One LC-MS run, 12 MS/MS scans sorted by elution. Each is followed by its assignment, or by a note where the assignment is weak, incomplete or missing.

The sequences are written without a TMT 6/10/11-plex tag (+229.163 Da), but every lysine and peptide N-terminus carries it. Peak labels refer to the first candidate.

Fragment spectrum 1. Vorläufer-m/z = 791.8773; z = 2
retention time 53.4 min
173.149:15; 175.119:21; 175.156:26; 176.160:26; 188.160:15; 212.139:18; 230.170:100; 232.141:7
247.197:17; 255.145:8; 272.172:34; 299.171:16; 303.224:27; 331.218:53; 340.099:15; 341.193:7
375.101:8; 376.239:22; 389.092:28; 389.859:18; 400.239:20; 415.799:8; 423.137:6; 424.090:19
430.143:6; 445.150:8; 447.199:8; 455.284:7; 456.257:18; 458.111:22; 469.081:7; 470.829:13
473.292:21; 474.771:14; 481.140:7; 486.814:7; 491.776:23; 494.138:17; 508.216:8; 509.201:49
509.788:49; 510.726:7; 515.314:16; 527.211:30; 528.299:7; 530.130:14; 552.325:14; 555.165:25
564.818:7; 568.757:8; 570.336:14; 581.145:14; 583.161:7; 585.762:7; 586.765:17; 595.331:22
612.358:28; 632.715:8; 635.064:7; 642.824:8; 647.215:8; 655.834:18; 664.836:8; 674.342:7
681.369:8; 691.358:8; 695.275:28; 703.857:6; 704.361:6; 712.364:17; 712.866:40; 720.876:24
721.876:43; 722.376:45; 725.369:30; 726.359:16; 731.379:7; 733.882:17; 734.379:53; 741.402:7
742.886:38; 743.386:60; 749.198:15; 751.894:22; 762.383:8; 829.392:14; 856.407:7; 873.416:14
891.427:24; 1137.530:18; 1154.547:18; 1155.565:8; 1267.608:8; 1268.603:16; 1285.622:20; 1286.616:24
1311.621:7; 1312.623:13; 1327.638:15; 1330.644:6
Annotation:
175.119 y1
272.172 y2
612.358 y5
741.402 y6
331.218 b1
255.145 y2-NH3
595.331 y5-NH3
1154.547 y10-H3PO4
400.239 b2-H2O
528.299 b3-H2O
873.416 b6-H3PO4
655.834 b10-H3PO4 2+
303.224 a1
742.886 precursor-H3PO4 2+
230.170 intact tag
743.386 precursor-H3PO4 2+ iso1
Candidate sequences:
1. TSQS[+79.9663]EEPSRPR | uncertain
2. TS[+79.9663]QSEEPSRPR | outside chance
3. TSQSEEPS[+79.9663]RPR | outside chance
Same sequence; the site is what is uncertain.

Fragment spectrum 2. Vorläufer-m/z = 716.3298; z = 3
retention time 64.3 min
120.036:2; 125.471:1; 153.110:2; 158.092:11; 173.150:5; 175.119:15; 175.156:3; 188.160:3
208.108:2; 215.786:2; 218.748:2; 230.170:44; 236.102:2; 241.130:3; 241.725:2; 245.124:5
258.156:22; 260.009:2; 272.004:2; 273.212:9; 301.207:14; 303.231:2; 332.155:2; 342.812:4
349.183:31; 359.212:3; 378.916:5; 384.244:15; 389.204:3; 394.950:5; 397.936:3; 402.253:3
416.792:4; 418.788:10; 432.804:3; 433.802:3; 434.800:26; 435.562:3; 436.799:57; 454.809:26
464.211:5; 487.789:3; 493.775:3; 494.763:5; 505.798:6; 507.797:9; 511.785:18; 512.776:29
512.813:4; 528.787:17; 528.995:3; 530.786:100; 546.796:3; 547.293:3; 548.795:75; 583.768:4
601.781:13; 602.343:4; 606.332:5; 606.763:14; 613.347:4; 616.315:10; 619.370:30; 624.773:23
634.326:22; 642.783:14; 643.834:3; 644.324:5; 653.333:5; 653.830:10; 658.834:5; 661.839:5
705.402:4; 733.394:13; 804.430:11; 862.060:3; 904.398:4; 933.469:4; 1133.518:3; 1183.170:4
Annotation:
175.119 y1
359.212 b1
547.293 b3
634.326 b4
733.394 b5
804.430 b6
933.469 b7
158.092 y1-NH3
258.156 y2-H3PO4
616.315 b4-H2O
606.332 a4
705.402 a5
230.170 intact tag
Candidate sequences:
1. ETSSVAEASSPTESQAT[+79.9663]R | favoured
2. ETSSVAEASSPTES[+79.9663]QATR | outside chance
Same sequence; the site is what is uncertain.

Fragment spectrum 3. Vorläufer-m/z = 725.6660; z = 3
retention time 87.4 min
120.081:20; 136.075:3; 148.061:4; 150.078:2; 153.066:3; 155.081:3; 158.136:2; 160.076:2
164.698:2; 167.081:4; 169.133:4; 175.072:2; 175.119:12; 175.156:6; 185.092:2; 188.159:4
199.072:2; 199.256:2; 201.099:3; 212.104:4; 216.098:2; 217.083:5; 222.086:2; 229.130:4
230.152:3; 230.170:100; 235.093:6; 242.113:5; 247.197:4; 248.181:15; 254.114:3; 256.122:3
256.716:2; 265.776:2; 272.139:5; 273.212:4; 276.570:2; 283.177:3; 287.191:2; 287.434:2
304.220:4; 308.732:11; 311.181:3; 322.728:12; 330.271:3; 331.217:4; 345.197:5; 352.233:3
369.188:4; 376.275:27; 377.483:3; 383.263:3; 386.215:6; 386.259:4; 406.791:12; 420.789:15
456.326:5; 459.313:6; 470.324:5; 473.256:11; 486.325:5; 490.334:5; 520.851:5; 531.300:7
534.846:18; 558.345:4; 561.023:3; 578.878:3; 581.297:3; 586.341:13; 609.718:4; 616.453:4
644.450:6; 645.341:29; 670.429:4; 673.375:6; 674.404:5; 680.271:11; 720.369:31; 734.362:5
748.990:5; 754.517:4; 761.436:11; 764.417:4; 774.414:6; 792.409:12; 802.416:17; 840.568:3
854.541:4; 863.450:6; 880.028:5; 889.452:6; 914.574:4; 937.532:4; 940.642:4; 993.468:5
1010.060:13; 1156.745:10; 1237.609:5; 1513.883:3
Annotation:
376.275 y1
345.197 b1
473.256 b2
586.341 b3
673.375 b4
802.416 b5
889.452 b6
459.313 y2-CH4SO
558.345 a3
120.081 immonium F
230.170 intact tag
Candidate sequences:
1. DQLSESM[+15.9949]SFSS[+79.9663]QM[+15.9949]K | uncertain
2. DQLSESM[+15.9949]SFS[+79.9663]SQM[+15.9949]K | outside chance
3. DQLSESM[+15.9949]S[+79.9663]FSSQM[+15.9949]K | outside chance
Same sequence; the site is what is uncertain.

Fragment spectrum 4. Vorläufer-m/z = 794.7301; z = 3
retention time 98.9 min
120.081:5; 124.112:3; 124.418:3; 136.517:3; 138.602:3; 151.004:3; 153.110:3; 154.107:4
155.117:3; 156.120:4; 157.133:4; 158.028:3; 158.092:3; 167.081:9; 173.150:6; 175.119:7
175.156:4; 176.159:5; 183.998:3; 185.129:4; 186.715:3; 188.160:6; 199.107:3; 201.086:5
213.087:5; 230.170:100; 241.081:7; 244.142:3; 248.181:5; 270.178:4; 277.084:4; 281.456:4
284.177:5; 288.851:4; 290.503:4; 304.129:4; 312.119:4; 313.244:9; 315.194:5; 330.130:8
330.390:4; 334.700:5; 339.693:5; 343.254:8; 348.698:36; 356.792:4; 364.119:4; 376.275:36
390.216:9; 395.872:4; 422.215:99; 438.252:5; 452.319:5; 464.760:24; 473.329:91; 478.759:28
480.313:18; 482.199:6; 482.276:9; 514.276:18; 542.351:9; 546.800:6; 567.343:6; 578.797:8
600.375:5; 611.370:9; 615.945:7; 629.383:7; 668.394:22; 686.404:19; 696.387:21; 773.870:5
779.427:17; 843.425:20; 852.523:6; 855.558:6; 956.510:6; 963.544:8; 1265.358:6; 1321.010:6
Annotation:
376.275 y1
473.329 y2
343.254 b1
480.313 b2
567.343 b3
284.177 b3 2+
696.387 b4
348.698 b4 2+
843.425 b5
422.215 b5 2+
956.510 b6
478.759 b6 2+
514.276 b7 2+
578.797 b8 2+
542.351 y3-H3PO4
629.383 y4-H3PO4
315.194 y4-H3PO4 2+
686.404 y5-H3PO4
339.693 b4-H2O 2+
779.427 b5-CH4SO
963.544 b7-CH4SO
452.319 a2
668.394 a4
157.133 internal IA-CO
185.129 internal IA
201.086 internal AE
277.084 internal EM[+15.9949]
312.119 internal AEE-H2O
330.130 internal AEE
364.119 internal SEM[+15.9949]
230.170 intact tag
Candidate sequences:
1. LHSEM[+15.9949]IAEEEAIGSS[+79.9663]PK | probable
2. LHSEM[+15.9949]IAEEEAIGS[+79.9663]SPK | outside chance
Same sequence; the site is what is uncertain.

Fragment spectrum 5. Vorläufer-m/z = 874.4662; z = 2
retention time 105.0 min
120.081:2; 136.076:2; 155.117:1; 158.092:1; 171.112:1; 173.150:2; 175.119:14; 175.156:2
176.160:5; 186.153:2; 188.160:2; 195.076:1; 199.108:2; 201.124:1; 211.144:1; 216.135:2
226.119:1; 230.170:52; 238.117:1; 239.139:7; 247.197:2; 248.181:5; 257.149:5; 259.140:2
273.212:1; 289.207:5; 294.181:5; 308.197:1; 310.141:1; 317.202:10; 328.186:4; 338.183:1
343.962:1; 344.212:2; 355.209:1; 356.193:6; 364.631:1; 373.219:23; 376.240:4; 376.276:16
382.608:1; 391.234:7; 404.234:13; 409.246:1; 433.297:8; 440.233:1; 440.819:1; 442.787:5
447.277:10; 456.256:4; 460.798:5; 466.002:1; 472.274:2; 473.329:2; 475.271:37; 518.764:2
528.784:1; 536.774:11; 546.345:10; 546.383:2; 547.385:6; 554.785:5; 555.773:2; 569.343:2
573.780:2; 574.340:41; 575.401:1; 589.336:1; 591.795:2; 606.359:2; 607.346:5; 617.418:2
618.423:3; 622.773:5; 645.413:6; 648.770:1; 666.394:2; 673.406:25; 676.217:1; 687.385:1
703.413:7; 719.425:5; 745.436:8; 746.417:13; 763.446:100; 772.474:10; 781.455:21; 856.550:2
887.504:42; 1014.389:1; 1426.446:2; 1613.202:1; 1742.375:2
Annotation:
175.119 y1
373.219 y3
317.202 b1
404.234 b2
475.271 b3
574.340 b4
673.406 b5
772.474 b6
887.504 b7
158.092 y1-NH3
259.140 y2-NH3
355.209 y3-H2O
356.193 y3-NH3
456.256 y4-H3PO4
569.343 y5-H3PO4
666.394 y6-H3PO4
763.446 y7-H3PO4
289.207 a1
376.240 a2
447.277 a3
546.345 a4
645.413 a5
171.112 internal AV
199.108 internal PT
211.144 internal PL
308.197 internal PPL
310.141 internal DPP
230.170 intact tag
Candidate sequences:
1. SSAVVVDPPLT[+79.9663]PTR | secure

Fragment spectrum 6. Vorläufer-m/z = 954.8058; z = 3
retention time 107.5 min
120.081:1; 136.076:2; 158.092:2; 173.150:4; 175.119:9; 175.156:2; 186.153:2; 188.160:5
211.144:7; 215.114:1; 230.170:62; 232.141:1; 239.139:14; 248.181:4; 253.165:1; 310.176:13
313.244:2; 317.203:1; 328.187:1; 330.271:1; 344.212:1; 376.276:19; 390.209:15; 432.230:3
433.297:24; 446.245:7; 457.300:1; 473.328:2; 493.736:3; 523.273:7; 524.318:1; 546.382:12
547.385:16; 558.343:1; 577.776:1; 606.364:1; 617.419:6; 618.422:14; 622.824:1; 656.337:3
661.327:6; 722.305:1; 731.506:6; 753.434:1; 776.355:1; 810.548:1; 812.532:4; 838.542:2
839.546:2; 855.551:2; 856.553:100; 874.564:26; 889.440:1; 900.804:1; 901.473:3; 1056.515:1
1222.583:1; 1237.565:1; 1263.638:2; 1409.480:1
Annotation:
175.119 y1
232.141 y2
390.209 y4
661.327 y7
776.355 y8
523.273 y10 2+
446.245 b2
524.318 b5 2+
158.092 y1-NH3
215.114 y2-NH3
120.081 immonium F
230.170 intact tag
Candidate sequences:
1. TDKPFGINGS[+79.9663]M[+15.9949]DLRDGVDASGR | probable

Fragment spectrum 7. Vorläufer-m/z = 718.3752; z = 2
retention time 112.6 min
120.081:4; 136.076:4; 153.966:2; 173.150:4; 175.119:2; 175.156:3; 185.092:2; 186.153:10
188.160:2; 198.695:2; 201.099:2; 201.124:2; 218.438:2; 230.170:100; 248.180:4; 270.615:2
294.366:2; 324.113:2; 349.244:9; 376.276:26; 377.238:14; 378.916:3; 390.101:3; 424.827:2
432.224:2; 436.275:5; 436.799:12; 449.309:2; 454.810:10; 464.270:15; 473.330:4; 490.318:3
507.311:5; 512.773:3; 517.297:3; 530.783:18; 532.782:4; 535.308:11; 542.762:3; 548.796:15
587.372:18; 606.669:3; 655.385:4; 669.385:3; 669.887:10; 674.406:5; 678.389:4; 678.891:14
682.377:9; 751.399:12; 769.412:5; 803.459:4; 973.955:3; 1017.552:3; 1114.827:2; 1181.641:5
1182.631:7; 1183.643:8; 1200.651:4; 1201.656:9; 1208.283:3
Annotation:
376.276 y1
490.318 y2
587.372 y3
377.238 b1
464.270 b2
535.308 b3
682.377 b4
803.459 y5-H3PO4
517.297 b3-H2O
751.399 b5-H3PO4
349.244 a1
436.275 a2
507.311 a3
669.385 precursor-H3PO4 2+
120.081 immonium F
230.170 intact tag
Candidate sequences:
1. FSAFS[+79.9663]PNK | secure

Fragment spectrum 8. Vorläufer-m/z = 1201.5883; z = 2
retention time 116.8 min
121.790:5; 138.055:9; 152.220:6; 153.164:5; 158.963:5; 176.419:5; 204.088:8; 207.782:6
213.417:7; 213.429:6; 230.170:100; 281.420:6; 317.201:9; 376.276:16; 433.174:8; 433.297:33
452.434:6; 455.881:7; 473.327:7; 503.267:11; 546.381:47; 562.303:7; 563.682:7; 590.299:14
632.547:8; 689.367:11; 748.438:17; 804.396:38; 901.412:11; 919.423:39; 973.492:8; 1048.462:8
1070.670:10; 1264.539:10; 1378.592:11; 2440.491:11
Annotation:
376.276 y1
433.297 y2
546.381 y3
748.438 y5
317.201 b1
503.267 b3
590.299 b4
689.367 b5
804.396 b6
919.423 b7
1048.462 b8
1264.539 b10
1378.592 b11
901.412 b7-H2O
562.303 a4
230.170 intact tag
Candidate sequences:
1. SGESVDDESENYLSDLGK | secure

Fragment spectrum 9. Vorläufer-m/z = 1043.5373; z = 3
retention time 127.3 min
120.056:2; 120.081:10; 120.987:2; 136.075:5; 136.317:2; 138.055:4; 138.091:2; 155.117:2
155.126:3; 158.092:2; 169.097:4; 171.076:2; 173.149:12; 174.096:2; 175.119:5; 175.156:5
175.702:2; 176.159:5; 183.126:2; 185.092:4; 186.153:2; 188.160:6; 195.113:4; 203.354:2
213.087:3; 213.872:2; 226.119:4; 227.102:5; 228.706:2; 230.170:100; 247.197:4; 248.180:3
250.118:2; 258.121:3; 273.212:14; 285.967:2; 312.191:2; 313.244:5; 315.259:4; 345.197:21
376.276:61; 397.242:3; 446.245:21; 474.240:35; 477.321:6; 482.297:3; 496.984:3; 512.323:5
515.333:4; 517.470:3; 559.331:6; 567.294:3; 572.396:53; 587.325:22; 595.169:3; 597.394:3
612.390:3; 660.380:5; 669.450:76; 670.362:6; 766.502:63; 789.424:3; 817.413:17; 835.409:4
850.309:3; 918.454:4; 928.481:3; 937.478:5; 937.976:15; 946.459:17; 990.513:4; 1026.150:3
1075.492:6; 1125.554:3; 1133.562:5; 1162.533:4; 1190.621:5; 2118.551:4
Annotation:
376.276 y1
572.396 y3
669.450 y4
766.502 y5
345.197 b1
474.240 b2
587.325 b3
817.413 b5
946.459 b6
1075.492 b7
1162.533 b8
670.362 b4-H2O
937.478 b13-H3PO4 2+
446.245 a2
559.331 a3
789.424 a5
185.092 internal DP-CO
195.113 internal PP
213.087 internal DP
136.075 immonium Y
230.170 intact tag
Candidate sequences:
1. DELTEEESLS[+79.9663]GKDYLDPPPVK | favoured
2. DELTEEESLSGKDY[+79.9663]LDPPPVK | outside chance
3. DELTEEES[+79.9663]LSGKDYLDPPPVK | outside chance
Same sequence; the site is what is uncertain.

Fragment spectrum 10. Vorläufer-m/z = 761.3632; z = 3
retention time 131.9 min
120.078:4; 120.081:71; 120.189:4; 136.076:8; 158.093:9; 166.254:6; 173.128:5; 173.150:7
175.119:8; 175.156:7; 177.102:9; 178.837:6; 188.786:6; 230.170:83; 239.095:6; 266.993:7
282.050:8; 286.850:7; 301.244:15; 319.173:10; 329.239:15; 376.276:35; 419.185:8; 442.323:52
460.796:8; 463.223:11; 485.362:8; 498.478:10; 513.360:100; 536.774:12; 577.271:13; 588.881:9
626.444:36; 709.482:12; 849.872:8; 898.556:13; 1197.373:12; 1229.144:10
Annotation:
175.119 y1
319.173 y3
463.223 y5
577.271 y6
329.239 b1
442.323 b2
513.360 b3
626.444 b4
898.556 b7
158.093 y1-NH3
709.482 b5-H2O
301.244 a1
485.362 a3
120.081 immonium F
230.170 intact tag
Candidate sequences:
1. VLALTNGFGDS[+79.9663]SSFNGSSGR | outside chance
2. VLALTNGFGDSS[+79.9663]SFNGSSGR | outside chance
3. VLALTNGFGDSSS[+79.9663]FNGSSGR | outside chance
Same sequence; the site is what is uncertain.

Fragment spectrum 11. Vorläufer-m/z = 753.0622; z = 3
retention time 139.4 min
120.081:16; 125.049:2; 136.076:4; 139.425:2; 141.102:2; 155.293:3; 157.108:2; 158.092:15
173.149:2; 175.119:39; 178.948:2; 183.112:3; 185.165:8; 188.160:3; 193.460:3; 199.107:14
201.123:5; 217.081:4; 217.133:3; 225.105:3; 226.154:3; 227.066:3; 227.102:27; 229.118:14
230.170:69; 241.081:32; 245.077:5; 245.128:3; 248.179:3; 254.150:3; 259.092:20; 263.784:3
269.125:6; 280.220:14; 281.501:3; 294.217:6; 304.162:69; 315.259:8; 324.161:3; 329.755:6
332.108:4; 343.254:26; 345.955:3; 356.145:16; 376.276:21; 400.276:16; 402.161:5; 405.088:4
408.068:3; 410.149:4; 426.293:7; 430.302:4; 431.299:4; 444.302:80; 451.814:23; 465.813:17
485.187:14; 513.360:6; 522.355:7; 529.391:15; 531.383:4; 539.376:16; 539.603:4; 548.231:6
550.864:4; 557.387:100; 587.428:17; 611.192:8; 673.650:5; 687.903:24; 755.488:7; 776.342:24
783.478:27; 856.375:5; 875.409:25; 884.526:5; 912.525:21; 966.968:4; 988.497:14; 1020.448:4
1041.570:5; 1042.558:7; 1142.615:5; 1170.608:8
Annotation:
175.119 y1
304.162 y2
548.231 y4
776.342 y6
875.409 y7
988.497 y8
343.254 b1
444.302 b2
557.387 b3
783.478 b5
912.525 b6
1041.570 b7
1170.608 b8
157.108 y1-H2O
158.092 y1-NH3
402.161 y3-NH3
426.293 b2-H2O
539.376 b3-H2O
315.259 a1
529.391 a3
755.488 a5
884.526 a6
1142.615 a8
199.107 internal PE-CO
201.123 internal EV-CO
217.081 internal ED-CO
227.066 internal ED-H2O
227.102 internal PE
229.118 internal EV
241.081 internal EE-H2O
245.077 internal ED
259.092 internal EE
356.145 internal PEE
485.187 internal PEEE
230.170 intact tag
Candidate sequences:
1. LTIPEEEEVLVVEEDER | secure

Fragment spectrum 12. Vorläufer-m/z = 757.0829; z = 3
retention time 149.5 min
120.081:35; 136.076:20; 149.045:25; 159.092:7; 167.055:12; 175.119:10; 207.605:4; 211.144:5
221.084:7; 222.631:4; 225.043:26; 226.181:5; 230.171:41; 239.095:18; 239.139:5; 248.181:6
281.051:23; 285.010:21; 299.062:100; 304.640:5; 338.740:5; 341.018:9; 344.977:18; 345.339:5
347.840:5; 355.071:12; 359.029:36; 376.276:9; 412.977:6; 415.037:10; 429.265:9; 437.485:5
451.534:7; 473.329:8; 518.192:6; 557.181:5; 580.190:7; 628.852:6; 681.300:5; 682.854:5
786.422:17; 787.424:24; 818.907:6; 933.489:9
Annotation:
376.276 y1
473.329 y2
429.265 b2
786.422 b5
933.489 b6
120.081 immonium F
136.076 immonium Y
159.092 immonium W
230.171 intact tag
Candidate sequences:
1. AQVEEFYVITWNSPK | probable

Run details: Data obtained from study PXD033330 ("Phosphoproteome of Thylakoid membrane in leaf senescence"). organism=Arabidopsis thaliana. The study asks how the thylakoid kinase STN7 affects leaf senescence in Arabidopsis. Thylakoid membrane proteomes and phosphoproteomes from wild type and stn7 mutant leaves across senescence were compared using 6-plex TMT labelling, with all conditions mixed in each run. Recorded for this sample: material: leaf thylakoid membrane; extract: phosphopeptides (Fe3+-NTA IMAC enrichment); fraction: 03. The peptides result from digestion with trypsin. Instrument: Q Exactive.